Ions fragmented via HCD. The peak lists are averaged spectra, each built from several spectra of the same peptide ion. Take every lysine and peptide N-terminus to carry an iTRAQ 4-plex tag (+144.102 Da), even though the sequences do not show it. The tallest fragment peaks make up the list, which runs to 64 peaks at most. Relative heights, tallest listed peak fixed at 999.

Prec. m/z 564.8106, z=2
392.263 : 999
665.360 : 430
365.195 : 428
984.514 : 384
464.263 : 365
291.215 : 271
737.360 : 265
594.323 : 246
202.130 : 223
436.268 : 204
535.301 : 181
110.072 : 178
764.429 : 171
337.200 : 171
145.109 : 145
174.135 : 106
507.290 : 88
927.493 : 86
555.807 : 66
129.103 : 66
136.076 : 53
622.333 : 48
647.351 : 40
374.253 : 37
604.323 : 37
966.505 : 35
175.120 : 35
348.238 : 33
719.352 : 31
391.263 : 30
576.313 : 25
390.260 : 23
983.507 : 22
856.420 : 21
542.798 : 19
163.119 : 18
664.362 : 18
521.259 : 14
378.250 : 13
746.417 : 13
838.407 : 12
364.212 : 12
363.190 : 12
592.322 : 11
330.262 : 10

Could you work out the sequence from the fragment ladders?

The neutral mass is 1127.607 Da for the 2+ precursor at m/z 564.8106.

y series, C-terminal residue first, counted from water plus a proton (19.018):
y1 291.215: +272.197 = K(+144.10)
y2 392.263: +101.048 = T
y3 507.290: +115.027 = D
y4 594.323: +87.033 = S
y5 665.360: +71.037 = A
y6 764.429: +99.069 = V
y7 927.493: +163.064 = Y
The last y ion falls 201.12 short of MH+, which corresponds to G with the terminal +144.10

b series, reading in from the N-terminus, initial value a proton (1.007):
b1 202.130: +201.123 = G with the terminal +144.10
b2 365.195: +163.065 = Y
b3 464.263: +99.068 = V
b4 535.301: +71.038 = A
b5 622.333: +87.032 = S
b6 737.360: +115.027 = D
b7 838.407: +101.047 = T
Taking water and the last b ion from MH+ leaves 272.20 = K(+144.10)

Matched peptide: GYVASDTK. Calculated mass: 1127.607 Da.

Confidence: very strong, 99%
Annotation:
- imm. Y, 136.076
- whole tag, 145.109
- a1, 174.135
- b1, 202.130
- y1, 291.215
- a2, 337.200
- b2, 365.195
- y2-H2O, 374.253
- y2, 392.263
- a3, 436.268
- b3, 464.263
- y3, 507.290
- b4, 535.301
- prec-H2O^2, 555.807
- y4-H2O, 576.313
- y4, 594.323
- b5-H2O, 604.323
- b5, 622.333
- y5-H2O, 647.351
- y5, 665.360
- b6-H2O, 719.352
- b6, 737.360
- y6-H2O, 746.417
- y6, 764.429
- b7, 838.407
- y7, 927.493